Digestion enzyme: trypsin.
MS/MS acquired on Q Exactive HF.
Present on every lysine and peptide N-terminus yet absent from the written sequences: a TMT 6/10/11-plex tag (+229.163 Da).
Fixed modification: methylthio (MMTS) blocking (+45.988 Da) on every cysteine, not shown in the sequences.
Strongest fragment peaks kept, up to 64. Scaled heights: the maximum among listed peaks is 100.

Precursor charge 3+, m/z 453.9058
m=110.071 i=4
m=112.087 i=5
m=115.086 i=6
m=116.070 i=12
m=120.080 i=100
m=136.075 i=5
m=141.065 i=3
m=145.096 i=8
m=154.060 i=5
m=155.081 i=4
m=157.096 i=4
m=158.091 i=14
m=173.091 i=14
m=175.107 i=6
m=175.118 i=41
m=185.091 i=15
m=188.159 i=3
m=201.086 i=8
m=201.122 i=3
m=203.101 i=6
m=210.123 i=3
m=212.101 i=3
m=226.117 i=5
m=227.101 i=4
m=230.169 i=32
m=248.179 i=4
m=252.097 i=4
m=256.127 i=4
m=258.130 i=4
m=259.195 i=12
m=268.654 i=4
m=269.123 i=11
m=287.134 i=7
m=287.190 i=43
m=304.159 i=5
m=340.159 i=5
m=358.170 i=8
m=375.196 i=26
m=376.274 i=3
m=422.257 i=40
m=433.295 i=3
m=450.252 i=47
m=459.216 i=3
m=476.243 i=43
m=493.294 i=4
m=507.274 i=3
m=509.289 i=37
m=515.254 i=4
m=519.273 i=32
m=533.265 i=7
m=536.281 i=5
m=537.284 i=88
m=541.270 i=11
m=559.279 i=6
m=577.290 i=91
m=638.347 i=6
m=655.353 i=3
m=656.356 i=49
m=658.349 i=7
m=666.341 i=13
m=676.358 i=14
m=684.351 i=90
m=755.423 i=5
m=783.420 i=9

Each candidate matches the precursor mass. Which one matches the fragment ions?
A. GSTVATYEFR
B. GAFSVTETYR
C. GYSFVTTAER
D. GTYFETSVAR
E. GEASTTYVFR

Option C.

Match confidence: 0.99
Explained peaks:
  112.09 imm. R-17
  120.08 imm. F
  136.08 imm. Y
  145.10 int. TA-28
  155.08 int. TA-18
  158.09 y1-17
  173.09 int. TA
  175.11 int. TT-28
  175.12 y1
  185.09 int. TT-18
  201.09 int. AE
  201.12 int. VT
  203.10 int. TT
  230.17 intact tag
  259.20 a1
  287.13 y2-17
  287.19 b1
  304.16 y2
  358.17 y3-17
  375.20 y3
  422.26 a2
  450.25 b2
  459.22 y4-17
  476.24 y4
  509.29 a3
  519.27 b3-18
  537.28 b3
  559.28 y5-18
  577.29 y5
  656.36 a4
  658.35 y6-18
  666.34 b4-18
  676.36 y6
  684.35 b4
  755.42 a5
  783.42 b5